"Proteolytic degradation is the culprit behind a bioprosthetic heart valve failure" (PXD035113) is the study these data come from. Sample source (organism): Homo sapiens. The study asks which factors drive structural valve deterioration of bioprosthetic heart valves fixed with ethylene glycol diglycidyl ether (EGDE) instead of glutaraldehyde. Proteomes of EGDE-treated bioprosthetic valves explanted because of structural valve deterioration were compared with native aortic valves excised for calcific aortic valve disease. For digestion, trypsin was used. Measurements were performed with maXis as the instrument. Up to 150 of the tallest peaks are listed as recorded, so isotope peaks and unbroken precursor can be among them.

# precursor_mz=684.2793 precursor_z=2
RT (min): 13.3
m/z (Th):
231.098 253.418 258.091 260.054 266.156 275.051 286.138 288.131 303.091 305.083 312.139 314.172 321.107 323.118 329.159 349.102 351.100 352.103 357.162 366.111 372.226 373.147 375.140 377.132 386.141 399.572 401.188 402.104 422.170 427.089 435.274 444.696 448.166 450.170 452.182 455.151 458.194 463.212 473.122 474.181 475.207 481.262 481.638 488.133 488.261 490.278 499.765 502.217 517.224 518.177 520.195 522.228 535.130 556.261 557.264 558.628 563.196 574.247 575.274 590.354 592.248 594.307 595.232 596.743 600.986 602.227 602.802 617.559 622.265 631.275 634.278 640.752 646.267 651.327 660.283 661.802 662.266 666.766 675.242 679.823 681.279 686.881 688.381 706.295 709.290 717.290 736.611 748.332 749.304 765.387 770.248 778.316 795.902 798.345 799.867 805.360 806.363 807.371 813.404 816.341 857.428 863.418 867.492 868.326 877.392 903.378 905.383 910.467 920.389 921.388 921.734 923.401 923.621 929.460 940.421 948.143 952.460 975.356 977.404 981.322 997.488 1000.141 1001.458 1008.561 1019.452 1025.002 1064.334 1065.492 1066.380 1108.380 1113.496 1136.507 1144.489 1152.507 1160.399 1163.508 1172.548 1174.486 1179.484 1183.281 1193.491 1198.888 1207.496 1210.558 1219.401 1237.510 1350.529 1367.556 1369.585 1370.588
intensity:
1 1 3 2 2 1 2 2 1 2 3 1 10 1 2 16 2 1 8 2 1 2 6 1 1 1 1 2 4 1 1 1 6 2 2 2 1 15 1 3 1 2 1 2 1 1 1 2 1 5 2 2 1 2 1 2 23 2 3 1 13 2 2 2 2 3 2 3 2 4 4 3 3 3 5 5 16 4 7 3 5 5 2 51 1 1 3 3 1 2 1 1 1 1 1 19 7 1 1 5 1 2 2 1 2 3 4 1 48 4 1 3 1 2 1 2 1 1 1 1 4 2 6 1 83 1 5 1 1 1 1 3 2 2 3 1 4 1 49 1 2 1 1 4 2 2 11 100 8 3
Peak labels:
mz,ion
1367.556,precursor
1019.452,y8
706.295,y5
1179.484,y9
920.389,y7
563.196,b4
805.360,y6
349.102,b2
662.266,b5
463.212,y3
592.248,y4
321.107,a2
806.363,y6 M+1
1001.458,y8-H2O
448.166,b3
921.388,y7 M+1
903.378,y7-NH3
574.247,y4-H2O
452.182,y7-NH3 2+
314.172,int. VDV
807.371,y6 M+2
Best candidate: (+57.02)-MC(+57.02)VDVNEC(+57.02)QR
Probability correct: 80%
Next best: M(+57.02)C(+57.02)VDVNEC(+57.02)QR - 10%
The fragments leave the site open.
Source protein: Fibulin-1 (FBLN1, P23142) | Protein positions: 396-405